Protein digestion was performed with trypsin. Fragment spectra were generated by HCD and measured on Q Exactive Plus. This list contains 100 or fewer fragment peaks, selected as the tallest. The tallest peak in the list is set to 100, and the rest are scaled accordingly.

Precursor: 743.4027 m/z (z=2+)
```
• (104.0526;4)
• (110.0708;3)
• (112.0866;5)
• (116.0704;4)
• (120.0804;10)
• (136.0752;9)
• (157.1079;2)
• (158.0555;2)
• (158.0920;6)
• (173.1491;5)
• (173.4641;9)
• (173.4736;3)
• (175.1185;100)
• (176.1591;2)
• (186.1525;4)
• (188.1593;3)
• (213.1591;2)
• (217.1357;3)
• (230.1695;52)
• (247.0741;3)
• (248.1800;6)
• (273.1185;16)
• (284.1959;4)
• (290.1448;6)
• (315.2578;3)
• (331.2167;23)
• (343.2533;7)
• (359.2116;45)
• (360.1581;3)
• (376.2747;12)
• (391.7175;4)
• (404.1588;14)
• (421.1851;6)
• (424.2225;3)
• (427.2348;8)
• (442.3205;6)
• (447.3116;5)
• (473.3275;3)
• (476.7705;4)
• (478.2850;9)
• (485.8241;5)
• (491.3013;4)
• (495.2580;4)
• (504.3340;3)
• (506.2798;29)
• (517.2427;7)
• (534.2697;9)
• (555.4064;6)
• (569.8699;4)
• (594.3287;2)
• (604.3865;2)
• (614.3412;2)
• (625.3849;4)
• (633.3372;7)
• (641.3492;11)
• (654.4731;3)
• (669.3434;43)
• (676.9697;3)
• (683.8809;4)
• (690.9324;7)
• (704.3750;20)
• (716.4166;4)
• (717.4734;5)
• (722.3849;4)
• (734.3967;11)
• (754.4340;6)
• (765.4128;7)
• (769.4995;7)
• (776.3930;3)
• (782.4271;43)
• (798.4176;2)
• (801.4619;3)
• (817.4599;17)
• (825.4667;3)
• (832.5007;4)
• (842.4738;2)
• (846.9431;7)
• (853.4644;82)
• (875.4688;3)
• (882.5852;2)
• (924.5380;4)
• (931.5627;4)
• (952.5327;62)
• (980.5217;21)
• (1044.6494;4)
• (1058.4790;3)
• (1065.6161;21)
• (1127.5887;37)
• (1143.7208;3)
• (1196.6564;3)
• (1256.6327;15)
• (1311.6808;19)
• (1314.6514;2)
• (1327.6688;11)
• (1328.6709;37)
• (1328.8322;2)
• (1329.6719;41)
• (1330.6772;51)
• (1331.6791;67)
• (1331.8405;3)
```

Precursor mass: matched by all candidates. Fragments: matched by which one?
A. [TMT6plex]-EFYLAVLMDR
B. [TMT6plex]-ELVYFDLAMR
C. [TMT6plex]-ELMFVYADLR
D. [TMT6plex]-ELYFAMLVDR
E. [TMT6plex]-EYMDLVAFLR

Select A ([TMT6plex]-EFYLAVLMDR). Matched b and y fragment ions: 18 for A, 4 for B, 4 for C, 10 for D and 4 for E.

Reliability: 0.99
Explained peaks:
104.05 Imm-M
112.09 Imm-R-NH3
120.08 Imm-F
136.08 Imm-Y
157.11 y1-H2O
158.09 y1-NH3
175.12 y1
213.16 VL internal
230.17 whole tag
247.07 MD internal
273.12 y2-NH3
284.20 LAV internal
290.14 y2
331.22 a1
359.21 b1
360.16 LMD internal
404.16 y3-NH3
421.19 y3
424.22 FYL internal
478.29 a2
495.26 FYLA internal
506.28 b2
517.24 y4-NH3
534.27 y4
633.34 y5
641.35 a3
669.34 b3
704.38 y6
734.40 parent-H2O 2+
754.43 a4
782.43 b4
817.46 y7
825.47 a5
853.46 b5
924.54 a6
952.53 b6
980.52 y8
1065.62 b7
1127.59 y9
1196.66 b8
1311.68 b9